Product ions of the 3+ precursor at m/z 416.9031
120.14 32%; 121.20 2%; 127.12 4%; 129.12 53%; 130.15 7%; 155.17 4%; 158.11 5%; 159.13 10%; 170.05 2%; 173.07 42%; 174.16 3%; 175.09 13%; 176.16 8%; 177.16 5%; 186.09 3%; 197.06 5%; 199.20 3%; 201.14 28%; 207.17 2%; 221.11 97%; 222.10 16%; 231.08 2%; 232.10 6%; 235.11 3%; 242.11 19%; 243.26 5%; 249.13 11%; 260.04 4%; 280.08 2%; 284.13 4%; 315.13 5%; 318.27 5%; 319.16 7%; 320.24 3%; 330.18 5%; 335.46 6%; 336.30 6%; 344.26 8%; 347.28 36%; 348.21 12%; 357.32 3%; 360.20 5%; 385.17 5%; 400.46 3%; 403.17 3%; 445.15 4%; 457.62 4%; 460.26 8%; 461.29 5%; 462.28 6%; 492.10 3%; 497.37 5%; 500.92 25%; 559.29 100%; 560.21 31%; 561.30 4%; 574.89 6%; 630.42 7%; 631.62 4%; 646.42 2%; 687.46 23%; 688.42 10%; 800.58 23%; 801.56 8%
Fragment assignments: y1 (175.09); y3 (347.28); y4 (462.28); y5 (559.29); y6 (687.46); y6^2+ (344.26); y7 (800.58); y9^2+ (500.92); b2 (249.13); y1-NH3 (158.11); y3-NH3 (330.18); a2 (221.11); F immonium (120.14); y5 isotope (560.21); y6 isotope (688.42); y7 isotope (801.56)
Top hit: TFSILKPDATR [99%]
Molecular formula: C56H93N15O17
Calculated monoisotopic mass: 1247.6874 Da
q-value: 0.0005
Source protein: Nucleoside diphosphate kinase (ndk, A9W4A4)
Protein's organism: Methylorubrum extorquens
Precursor neutral mass: 1247.687 Da

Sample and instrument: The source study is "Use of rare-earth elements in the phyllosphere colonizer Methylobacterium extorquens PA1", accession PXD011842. The analysed material came from Methylorubrum extorquens PA1. Digestion protease: trypsin. Measured on Orbitrap Fusion (HCD). Fragment m/z values are accurate only to about 0.5.